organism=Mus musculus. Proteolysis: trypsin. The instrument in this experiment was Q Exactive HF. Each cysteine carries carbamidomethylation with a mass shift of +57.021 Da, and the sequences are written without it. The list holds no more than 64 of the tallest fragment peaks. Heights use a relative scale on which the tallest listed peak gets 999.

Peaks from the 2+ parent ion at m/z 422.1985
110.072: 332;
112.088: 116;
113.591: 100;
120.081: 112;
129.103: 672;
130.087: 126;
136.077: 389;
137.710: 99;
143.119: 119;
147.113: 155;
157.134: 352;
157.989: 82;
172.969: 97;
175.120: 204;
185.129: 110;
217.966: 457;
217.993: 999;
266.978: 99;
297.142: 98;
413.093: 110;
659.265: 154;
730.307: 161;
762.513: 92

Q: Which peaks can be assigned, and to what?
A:
ion	m/z
y1+ +K	147.113
y5+	659.265
y6+ +A	730.307
b2+ +LA	185.129
y1-H2O+	129.103
y1-NH3+	130.087
a2+	157.134
Y immonium	136.077

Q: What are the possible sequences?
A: LASYM(+15.99)DK
Confidence in the match: very likely